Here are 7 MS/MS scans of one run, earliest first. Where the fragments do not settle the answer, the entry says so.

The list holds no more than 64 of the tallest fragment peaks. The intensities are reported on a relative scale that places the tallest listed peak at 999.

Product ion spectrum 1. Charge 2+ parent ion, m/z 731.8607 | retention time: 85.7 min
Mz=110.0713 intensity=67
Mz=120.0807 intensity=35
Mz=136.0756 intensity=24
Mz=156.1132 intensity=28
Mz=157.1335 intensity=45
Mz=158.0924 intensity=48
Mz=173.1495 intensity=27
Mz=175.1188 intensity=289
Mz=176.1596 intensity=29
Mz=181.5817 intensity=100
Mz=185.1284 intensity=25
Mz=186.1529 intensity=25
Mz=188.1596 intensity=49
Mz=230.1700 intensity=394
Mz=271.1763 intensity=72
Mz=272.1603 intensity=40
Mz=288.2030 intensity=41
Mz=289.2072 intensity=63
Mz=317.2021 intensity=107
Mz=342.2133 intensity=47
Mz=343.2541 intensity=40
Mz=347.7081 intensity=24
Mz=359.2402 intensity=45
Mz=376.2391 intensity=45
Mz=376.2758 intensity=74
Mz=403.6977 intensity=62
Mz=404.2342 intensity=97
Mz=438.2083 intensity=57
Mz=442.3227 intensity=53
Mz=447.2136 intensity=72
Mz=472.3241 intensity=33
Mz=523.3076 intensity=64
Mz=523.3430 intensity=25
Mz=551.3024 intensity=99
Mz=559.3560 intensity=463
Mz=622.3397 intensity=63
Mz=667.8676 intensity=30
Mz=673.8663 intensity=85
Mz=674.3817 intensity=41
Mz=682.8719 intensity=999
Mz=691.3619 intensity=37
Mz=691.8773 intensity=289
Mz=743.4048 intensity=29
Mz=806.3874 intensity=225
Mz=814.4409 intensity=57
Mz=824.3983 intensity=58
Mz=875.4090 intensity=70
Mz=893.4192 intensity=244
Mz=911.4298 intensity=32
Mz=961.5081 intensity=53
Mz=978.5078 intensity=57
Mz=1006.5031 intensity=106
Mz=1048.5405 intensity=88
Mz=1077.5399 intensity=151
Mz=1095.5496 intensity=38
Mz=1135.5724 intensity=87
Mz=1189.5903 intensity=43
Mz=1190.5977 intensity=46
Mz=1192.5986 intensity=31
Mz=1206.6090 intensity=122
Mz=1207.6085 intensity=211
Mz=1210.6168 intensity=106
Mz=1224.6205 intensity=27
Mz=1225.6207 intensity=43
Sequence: [+229.1629]-SSFAS[+79.9663]DSLAIR
Conf.: 99%
Other possibilities: none close
Interpreted peaks: 175.1188 (y1), 288.2030 (y2), 359.2402 (y3), 472.3241 (y4), 559.3560 (y5), 674.3817 (y6), 317.2021 (b1), 404.2342 (b2), 551.3024 (b3), 622.3397 (b4), 158.0924 (y1-17), 271.1763 (y2-17), 342.2133 (y3-17), 743.4048 (y7-98), 814.4409 (y8-98), 961.5081 (y9-98), 1048.5405 (y10-98), 691.3619 (b5-98), 806.3874 (b6-98), 893.4192 (b7-98), 1006.5031 (b8-98), 1077.5399 (b9-98), 289.2072 (a1), 376.2391 (a2), 523.3076 (a3), 682.8719 (parent-98^2), 157.1335 (LA-28 internal), 185.1284 (LA internal), 272.1603 (SLA internal), 120.0807 (immonium F), 230.1700 (tag ion)

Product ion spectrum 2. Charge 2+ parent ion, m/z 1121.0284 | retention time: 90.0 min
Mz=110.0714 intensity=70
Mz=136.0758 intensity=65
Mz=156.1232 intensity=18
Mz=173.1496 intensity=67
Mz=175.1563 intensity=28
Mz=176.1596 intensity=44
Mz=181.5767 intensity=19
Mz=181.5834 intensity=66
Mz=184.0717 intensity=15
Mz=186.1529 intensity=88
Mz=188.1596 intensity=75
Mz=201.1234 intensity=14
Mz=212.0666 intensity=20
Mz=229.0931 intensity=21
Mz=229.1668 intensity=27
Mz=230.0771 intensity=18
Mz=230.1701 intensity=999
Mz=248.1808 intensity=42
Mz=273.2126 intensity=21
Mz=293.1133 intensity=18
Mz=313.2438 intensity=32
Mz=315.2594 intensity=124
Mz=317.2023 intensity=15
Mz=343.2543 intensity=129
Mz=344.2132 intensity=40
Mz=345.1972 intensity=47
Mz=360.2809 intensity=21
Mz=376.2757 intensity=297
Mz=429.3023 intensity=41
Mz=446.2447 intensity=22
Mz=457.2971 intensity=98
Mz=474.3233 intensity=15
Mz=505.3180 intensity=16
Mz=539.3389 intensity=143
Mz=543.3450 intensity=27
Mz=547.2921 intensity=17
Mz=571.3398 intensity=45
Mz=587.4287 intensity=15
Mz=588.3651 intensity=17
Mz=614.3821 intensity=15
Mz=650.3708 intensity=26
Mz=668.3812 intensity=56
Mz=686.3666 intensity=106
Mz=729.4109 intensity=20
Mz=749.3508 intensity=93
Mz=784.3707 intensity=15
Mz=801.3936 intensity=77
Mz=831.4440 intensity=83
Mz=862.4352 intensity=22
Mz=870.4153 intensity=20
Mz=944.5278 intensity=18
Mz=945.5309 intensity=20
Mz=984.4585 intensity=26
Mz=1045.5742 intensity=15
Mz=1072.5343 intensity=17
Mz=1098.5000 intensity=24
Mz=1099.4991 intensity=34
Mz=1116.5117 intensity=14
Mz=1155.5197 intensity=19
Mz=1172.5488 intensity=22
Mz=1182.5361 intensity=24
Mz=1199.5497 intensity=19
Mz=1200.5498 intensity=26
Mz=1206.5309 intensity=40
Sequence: [+229.1629]-LNNDDS[+79.9663]NNTIYEYK[+229.1629]
Conf.: 95%
Other possibilities: none close
Interpreted peaks: 376.2757 (y1), 539.3389 (y2), 668.3812 (y3), 831.4440 (y4), 944.5278 (y5), 1045.5742 (y6), 343.2543 (b1), 457.2971 (b2), 571.3398 (b3), 686.3666 (b4), 801.3936 (b5), 650.3708 (y3-18), 784.3707 (b5-17), 870.4153 (b6-98), 984.4585 (b7-98), 1098.5000 (b8-98), 1199.5497 (b9-98), 315.2594 (a1), 429.3023 (a2), 543.3450 (a3), 136.0758 (immonium Y), 230.1701 (tag ion), 945.5309 (y5 isotope), 1200.5498 (b9-98 isotope)

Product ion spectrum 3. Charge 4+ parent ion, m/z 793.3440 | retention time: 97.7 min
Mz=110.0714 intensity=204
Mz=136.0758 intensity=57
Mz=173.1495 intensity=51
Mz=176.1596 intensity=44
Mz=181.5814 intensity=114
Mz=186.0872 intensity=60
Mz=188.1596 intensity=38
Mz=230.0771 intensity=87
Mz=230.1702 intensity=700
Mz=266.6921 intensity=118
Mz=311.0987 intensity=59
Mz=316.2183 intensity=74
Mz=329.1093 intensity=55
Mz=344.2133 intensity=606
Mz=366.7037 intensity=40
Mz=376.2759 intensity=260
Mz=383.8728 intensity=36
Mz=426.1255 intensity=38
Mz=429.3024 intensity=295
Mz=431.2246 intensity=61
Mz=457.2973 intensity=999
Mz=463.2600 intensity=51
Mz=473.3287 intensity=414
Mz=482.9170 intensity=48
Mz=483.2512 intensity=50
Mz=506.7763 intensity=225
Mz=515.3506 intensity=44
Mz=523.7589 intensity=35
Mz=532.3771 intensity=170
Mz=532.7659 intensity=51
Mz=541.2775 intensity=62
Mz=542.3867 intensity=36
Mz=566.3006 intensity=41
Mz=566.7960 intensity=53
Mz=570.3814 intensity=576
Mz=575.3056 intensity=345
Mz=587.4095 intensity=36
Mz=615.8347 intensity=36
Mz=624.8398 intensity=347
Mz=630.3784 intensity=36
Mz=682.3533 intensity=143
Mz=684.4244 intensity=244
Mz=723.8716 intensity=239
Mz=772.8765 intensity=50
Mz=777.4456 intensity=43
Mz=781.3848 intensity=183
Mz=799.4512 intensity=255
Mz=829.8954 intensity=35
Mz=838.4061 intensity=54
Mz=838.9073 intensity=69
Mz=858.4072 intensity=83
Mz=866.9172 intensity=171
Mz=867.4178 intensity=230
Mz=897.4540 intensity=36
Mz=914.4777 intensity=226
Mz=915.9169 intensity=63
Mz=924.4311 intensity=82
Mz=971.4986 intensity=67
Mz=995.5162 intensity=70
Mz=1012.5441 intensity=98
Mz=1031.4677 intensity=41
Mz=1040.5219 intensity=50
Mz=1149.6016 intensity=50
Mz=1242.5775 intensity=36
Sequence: [+229.1629]-NILNDDGS[+79.9663]SDGNDT[+79.9663]DVHSMFDRK[+229.1629]
Conf.: 70%
Other possibilities: [+229.1629]-NILNDDGSS[+79.9663]DGNDT[+79.9663]DVHSMFDRK[+229.1629], probability 25%
The peaks do not settle the modification site.
Interpreted peaks, taking the likeliest candidate: 376.2759 (y1), 532.3771 (y2), 266.6921 (y2^2), 463.2600 (y5^2), 1012.5441 (y6), 506.7763 (y6^2), 1149.6016 (y7), 575.3056 (y7^2), 383.8728 (y7^3), 624.8398 (y8^2), 682.3533 (y9^2), 344.2133 (b1), 457.2973 (b2), 570.3814 (b3), 684.4244 (b4), 799.4512 (b5), 914.4777 (b6), 971.4986 (b7), 515.3506 (y2-17), 630.3784 (y3-17), 777.4456 (y4-17), 995.5162 (y6-17), 566.3006 (y7-18^2), 566.7960 (y7-17^2), 615.8347 (y8-18^2), 723.8716 (y10-98^2), 781.3848 (y11-98^2), 838.4061 (y12-98^2), 866.9172 (y13-98^2), 924.4311 (y14-98^2), 897.4540 (b6-17), 1040.5219 (b8-98), 1242.5775 (b10-98), 316.2183 (a1), 429.3024 (a2), 542.3867 (a3), 230.0771 (ND internal), 110.0714 (immonium H), 230.1702 (tag ion), 838.9073 (y12-98^2 isotope), 867.4178 (y13-98^2 isotope)

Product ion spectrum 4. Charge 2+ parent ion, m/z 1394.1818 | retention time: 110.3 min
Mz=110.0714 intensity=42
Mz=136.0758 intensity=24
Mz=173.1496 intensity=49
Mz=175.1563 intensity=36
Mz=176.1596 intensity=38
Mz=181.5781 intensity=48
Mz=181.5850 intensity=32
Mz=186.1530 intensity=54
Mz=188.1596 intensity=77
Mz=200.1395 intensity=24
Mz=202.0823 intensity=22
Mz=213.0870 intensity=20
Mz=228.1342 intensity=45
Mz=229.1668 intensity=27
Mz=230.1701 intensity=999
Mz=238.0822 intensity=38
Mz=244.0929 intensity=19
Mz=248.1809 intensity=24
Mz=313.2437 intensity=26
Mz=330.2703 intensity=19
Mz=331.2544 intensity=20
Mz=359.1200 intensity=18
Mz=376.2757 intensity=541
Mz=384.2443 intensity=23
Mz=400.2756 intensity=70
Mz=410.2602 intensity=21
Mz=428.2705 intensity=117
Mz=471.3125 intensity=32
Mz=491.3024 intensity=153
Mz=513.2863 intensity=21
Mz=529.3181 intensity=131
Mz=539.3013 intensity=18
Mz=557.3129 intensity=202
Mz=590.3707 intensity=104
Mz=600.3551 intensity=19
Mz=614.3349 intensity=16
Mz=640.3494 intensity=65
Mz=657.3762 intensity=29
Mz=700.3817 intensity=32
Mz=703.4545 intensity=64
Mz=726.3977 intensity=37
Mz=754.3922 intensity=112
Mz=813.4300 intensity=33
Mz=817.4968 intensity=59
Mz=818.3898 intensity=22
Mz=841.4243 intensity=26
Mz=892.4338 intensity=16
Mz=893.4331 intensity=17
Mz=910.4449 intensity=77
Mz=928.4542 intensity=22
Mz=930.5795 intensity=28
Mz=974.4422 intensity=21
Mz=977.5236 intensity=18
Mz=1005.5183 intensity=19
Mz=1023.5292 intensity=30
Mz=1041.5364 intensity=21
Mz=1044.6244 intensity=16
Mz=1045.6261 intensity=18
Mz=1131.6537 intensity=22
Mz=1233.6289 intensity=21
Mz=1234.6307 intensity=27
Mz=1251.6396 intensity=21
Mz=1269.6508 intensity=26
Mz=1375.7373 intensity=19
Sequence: [+229.1629]-PTEM[+15.9949]NSS[+79.9663]LLDNESNLNLVDK[+229.1629]
Conf.: 60%
Other possibilities: [+229.1629]-PTEM[+15.9949]NS[+79.9663]SLLDNESNLNLVDK[+229.1629], probability 35%
The peaks do not settle the modification site.
Interpreted peaks, taking the likeliest candidate: 376.2757 (y1), 491.3024 (y2), 590.3707 (y3), 703.4545 (y4), 817.4968 (y5), 930.5795 (y6), 1044.6244 (y7), 1131.6537 (y8), 428.2705 (b2), 557.3129 (b3), 818.3898 (b5), 410.2602 (b2-18), 539.3013 (b3-18), 640.3494 (b4-64), 754.3922 (b5-64), 841.4243 (b6-64), 974.4422 (b7-98), 400.2756 (a2), 529.3181 (a3), 359.1200 (DNE internal), 230.1701 (tag ion), 1045.6261 (y7 isotope)

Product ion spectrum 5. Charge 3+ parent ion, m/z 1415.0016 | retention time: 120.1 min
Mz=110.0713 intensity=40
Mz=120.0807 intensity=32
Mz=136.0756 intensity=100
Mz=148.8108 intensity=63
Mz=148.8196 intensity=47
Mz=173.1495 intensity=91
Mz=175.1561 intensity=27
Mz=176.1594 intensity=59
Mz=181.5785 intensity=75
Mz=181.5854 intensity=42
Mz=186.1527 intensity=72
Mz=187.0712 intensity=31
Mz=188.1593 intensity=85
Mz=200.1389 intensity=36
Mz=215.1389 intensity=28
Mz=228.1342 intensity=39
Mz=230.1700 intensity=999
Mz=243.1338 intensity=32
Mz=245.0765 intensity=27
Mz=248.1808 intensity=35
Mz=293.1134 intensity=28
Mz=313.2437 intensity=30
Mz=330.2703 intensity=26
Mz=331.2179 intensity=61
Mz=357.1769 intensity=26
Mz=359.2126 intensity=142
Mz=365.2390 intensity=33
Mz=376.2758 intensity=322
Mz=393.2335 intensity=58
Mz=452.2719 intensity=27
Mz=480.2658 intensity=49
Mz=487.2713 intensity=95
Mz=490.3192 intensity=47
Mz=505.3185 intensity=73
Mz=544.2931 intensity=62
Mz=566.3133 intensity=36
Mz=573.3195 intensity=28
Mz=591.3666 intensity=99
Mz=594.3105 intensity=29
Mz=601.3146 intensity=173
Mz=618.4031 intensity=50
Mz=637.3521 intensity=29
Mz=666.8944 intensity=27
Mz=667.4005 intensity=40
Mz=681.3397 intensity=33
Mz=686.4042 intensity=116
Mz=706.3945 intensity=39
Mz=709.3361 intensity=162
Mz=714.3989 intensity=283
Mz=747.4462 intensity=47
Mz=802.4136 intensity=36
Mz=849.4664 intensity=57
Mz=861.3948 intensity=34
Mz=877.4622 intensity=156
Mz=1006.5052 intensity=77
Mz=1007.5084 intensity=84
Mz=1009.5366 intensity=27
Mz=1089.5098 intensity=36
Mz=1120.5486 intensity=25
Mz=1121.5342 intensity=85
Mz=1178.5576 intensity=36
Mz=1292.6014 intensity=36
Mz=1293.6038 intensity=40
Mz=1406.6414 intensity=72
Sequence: [+229.1629]-EQGGLYENGNNIEIVGEENIES[+79.9663]DIS[+79.9663]SK[+229.1629]DTNK[+229.1629]
Conf.: 45%
Other possibilities: [+229.1629]-EQGGLYENGNNIEIVGEENIES[+79.9663]DISS[+79.9663]K[+229.1629]DTNK[+229.1629], probability 35%; [+229.1629]-EQGGLYENGNNIEIVGEENIESDIS[+79.9663]S[+79.9663]K[+229.1629]DTNK[+229.1629], probability 10%
The peaks do not settle the modification site.
Interpreted peaks, taking the likeliest candidate: 376.2758 (y1), 490.3192 (y2), 591.3666 (y3), 706.3945 (y4), 359.2126 (b1), 487.2713 (b2), 544.2931 (b3), 601.3146 (b4), 714.3989 (b5), 877.4622 (b6), 1006.5052 (b7), 1120.5486 (b8), 666.8944 (y8-98^2), 331.2179 (a1), 573.3195 (a4), 686.4042 (a5), 849.4664 (a6), 228.1342 (GGL internal), 357.1769 (NIE internal), 136.0756 (immonium Y), 230.1700 (tag ion), 667.4005 (y8-98^2 isotope), 1007.5084 (b7 isotope)

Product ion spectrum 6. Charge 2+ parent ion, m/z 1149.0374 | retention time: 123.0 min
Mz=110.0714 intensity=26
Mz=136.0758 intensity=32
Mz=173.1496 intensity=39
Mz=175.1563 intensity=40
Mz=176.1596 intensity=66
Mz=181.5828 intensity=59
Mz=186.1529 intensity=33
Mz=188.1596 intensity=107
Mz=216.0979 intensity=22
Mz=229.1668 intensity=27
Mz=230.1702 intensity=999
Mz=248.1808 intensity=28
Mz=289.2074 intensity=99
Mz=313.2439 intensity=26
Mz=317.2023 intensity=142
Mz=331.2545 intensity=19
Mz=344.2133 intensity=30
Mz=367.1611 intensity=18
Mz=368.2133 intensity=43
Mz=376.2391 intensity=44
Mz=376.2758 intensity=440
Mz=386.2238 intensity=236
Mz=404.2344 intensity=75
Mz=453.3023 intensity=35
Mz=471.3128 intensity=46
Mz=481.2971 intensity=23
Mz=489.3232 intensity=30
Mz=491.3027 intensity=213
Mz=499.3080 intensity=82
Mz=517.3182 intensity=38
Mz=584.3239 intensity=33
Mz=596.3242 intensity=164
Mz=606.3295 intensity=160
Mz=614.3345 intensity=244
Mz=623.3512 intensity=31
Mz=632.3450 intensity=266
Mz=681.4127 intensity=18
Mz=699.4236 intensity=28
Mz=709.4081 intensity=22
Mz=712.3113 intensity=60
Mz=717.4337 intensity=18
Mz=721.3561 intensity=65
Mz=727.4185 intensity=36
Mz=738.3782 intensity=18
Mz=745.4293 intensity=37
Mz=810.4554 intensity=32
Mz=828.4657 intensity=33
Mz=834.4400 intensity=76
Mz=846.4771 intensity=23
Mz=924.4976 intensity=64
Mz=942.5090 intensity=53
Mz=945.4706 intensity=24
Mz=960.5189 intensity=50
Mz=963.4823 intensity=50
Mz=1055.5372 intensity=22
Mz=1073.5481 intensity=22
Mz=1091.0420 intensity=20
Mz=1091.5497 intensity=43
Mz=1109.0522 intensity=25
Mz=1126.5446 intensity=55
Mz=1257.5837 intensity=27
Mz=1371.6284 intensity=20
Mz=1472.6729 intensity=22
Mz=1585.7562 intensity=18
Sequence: [+229.1629]-SSLDIT[+79.9663]NMYELDDDK[+229.1629]
Conf.: 55%
Other possibilities: [+229.1629]-SS[+79.9663]LDITNMYELDDDK[+229.1629], probability 40%
The peaks do not settle the modification site.
Interpreted peaks, taking the likeliest candidate: 376.2758 (y1), 491.3027 (y2), 606.3295 (y3), 721.3561 (y4), 834.4400 (y5), 963.4823 (y6), 1126.5446 (y7), 1257.5837 (y8), 1371.6284 (y9), 317.2023 (b1), 404.2344 (b2), 517.3182 (b3), 632.3450 (b4), 745.4293 (b5), 945.4706 (y6-18), 386.2238 (b2-18), 499.3080 (b3-18), 614.3345 (b4-18), 727.4185 (b5-18), 828.4657 (b6-98), 942.5090 (b7-98), 1073.5481 (b8-98), 289.2074 (a1), 376.2391 (a2), 489.3232 (a3), 717.4337 (a5), 136.0758 (immonium Y), 230.1702 (tag ion)

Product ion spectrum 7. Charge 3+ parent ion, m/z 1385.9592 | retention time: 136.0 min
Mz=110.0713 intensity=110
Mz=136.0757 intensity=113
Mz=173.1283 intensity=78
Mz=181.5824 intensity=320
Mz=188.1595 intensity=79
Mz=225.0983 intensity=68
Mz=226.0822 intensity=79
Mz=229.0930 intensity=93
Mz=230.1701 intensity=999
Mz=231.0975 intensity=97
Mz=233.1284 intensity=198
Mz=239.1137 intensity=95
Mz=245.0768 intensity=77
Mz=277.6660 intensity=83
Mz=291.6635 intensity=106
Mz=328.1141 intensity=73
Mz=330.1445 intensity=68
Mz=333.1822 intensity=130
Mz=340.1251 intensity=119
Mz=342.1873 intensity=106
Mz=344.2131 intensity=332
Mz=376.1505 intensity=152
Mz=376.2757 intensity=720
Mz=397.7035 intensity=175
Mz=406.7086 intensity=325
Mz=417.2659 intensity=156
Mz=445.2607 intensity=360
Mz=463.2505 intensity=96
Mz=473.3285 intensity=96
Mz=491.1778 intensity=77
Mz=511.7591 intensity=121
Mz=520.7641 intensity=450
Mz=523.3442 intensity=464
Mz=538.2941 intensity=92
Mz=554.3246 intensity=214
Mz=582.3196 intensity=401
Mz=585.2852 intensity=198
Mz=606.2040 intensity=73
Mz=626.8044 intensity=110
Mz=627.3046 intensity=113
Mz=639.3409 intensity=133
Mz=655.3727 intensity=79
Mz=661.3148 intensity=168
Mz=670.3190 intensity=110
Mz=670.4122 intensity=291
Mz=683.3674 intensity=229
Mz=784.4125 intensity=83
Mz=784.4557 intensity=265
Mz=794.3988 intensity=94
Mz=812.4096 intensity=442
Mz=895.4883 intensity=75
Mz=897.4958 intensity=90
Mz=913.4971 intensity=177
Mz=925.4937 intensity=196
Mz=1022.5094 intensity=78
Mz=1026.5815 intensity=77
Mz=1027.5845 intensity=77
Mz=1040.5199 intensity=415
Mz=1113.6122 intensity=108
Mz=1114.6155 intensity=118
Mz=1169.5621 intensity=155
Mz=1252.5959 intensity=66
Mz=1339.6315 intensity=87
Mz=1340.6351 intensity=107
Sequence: [+229.1629]-NTHTELDET[+79.9663]SIQNNLDSPYDDDSESLENFFK[+229.1629]
Conf.: 80%
Other possibilities: [+229.1629]-NTHTELDETS[+79.9663]IQNNLDSPYDDDSESLENFFK[+229.1629], probability 10%; [+229.1629]-NTHTELDETSIQNNLDS[+79.9663]PYDDDSESLENFFK[+229.1629], probability 5%
The peaks do not settle the modification site.
Interpreted peaks, taking the likeliest candidate: 376.2757 (y1), 523.3442 (y2), 670.4122 (y3), 784.4557 (y4), 913.4971 (y5), 1026.5815 (y6), 1113.6122 (y7), 344.2131 (b1), 445.2607 (b2), 582.3196 (b3), 291.6635 (b3^2), 683.3674 (b4), 342.1873 (b4^2), 812.4096 (b5), 406.7086 (b5^2), 925.4937 (b6), 463.2505 (b6^2), 1040.5199 (b7), 520.7641 (b7^2), 1169.5621 (b8), 585.2852 (b8^2), 895.4883 (y5-18), 333.1822 (b4-18^2), 794.3988 (b5-18), 397.7035 (b5-18^2), 1022.5094 (b7-18), 511.7591 (b7-18^2), 1252.5959 (b9-98), 626.8044 (b9-98^2), 1339.6315 (b10-98), 670.3190 (b10-98^2), 417.2659 (a2), 554.3246 (a3), 655.3727 (a4), 784.4125 (a5), 897.4958 (a6), 229.0930 (NN internal), 231.0975 (TE internal), 239.1137 (TH internal), 245.0768 (DE internal), 376.1505 (PYD internal), 491.1778 (PYDD internal), 606.2040 (PYDDD internal), 110.0713 (immonium H), 136.0757 (immonium Y), 230.1701 (tag ion), 627.3046 (b9-98^2 isotope), 1027.5845 (y6 isotope), 1114.6155 (y7 isotope), 1340.6351 (b10-98 isotope)

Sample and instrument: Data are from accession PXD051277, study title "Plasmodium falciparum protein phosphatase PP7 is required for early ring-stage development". Material from Plasmodium falciparum 3D7 was analysed. Sample details: strain: 3D7 DiCre PP7-HA:loxP; material: schizonts (saponin-lysed parasite pellet); medium: RPMI 1640 with Albumax II in human erythrocytes; extract: SMOAC phosphopeptide enrichment, basic reversed-phase fractionation; tmt channels: vehicle (DMSO) vs rapamycin-induced PP7 disruption, 5 each; fraction: fraction 4. Proteins were digested with trypsin. The instrument in this experiment was Orbitrap Eclipse; ions were fragmented by HCD.